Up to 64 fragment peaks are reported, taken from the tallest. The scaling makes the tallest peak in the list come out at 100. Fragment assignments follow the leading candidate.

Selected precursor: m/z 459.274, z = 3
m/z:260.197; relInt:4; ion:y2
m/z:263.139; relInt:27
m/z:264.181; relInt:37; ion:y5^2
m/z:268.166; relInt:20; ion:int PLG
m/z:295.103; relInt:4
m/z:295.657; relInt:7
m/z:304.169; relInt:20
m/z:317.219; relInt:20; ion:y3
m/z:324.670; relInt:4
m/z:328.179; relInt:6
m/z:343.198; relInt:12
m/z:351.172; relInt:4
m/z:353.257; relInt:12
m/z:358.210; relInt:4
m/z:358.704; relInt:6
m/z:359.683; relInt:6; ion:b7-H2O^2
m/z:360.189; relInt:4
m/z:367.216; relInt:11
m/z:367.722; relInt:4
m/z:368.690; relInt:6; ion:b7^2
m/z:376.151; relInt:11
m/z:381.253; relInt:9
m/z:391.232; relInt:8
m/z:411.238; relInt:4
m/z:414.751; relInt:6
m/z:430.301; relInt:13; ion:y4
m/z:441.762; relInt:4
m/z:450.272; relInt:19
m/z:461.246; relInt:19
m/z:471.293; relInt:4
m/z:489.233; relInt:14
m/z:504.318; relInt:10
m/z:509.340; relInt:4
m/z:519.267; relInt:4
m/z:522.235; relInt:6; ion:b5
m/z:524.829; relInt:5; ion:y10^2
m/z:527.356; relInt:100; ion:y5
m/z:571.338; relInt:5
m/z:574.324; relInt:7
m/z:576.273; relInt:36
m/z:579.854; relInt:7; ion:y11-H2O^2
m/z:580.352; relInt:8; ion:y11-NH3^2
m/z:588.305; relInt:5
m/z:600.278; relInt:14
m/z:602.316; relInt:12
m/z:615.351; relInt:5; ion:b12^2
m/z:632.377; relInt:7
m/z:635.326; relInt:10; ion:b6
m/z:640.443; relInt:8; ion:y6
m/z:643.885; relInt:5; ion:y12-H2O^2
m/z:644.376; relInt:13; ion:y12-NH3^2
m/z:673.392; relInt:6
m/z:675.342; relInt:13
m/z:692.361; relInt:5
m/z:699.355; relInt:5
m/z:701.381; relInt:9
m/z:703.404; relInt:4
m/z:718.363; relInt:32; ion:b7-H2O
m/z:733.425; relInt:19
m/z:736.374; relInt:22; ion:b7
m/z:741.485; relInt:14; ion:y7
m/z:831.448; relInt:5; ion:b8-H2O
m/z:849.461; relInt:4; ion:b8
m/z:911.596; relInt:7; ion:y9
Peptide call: AQQHGITIPLGLK (secure)
Theoretical neutral mass: 1374.7983 Da
Intensity explained: 48%
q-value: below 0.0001
Measured neutral mass: 1374.800 Da
Residues the ladder does not order: A1-Q3
Likely also present: LPYDLVVDGQTR/3 at m/z 459.25, with y4 461.246, b4 489.233, y5 576.273, b5 602.316, y6 675.342

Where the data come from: The sample analysed here came from Myxococcus xanthus DK 1622. The sample: strain: DK1622 background; material: cells. Protease: trypsin. The spectra come from Orbitrap Exploris 480, and fragmentation was by HCD.